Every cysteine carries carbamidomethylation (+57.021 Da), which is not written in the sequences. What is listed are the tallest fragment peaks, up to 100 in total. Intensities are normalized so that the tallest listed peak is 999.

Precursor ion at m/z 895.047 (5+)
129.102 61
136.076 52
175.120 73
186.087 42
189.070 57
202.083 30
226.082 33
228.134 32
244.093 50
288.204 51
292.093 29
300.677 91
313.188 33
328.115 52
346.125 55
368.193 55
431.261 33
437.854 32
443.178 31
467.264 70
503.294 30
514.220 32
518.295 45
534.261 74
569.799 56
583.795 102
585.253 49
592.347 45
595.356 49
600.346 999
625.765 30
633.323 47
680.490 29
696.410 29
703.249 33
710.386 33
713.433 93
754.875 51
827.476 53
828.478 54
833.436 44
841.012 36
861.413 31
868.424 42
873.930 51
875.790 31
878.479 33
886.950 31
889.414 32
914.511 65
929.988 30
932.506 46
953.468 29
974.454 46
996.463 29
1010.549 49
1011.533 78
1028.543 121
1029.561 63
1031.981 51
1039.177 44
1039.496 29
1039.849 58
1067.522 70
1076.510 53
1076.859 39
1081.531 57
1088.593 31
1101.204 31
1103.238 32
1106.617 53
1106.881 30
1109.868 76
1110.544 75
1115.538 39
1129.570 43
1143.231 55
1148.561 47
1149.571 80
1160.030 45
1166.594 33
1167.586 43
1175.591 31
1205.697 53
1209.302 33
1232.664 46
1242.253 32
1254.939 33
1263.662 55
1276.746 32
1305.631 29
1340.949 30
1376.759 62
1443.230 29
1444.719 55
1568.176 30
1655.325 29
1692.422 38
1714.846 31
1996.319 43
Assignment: (pyro)-QKQVKDNENVVNEYSSELEKHQLYIDETVNSNIPTNLR (0.99)
Elemental formula: C192H304N54O69; Calculated monoisotopic mass: 4470.1939 Da; Share of listed intensity explained: 53%; Bond coverage: 19 of 37; Precursor neutral mass: 4470.199 Da
Peaks accounted for:
ion	m/z
y5	600.346
y9	1028.543
b10(2+)	583.795
y6	713.433
y5(2+)	300.677
b10-NH3	1149.571
y9-NH3	1011.533
b9(2+)	534.261
y1	175.120
b9	1067.522
b4	467.264
y8	914.511
b3	368.193
int DET	346.125
y7 M+1	828.478
y7	827.476
Imm-Y	136.076
int DET-H2O	328.115
b13(2+)	754.875
y2	288.204
int NE	244.093
b5	595.356
y9-H2O	1010.549
b11(2+)	633.323
b29(3+)	1148.561
int QLYI	518.295
b28(3+)	1115.538
int NVV	313.188
b10	1166.594
int NE-H2O	226.082
b6	710.386
int QV	228.134
y4	503.294
int NS	202.083
y6-NH3	696.410
b22(2+)	1305.631
b8	953.468

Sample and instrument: Organism(s): Homo sapiens. Conditions of this sample: clinical group: histologically normal; time: fetal; material: ovary; extract: basic reversed-phase peptide fractionation; method: basic reversed-phase fractionation, LTQ Orbitrap Elite; fraction: 12. Protein cleavage by trypsin. Note that fragmentation was by HCD.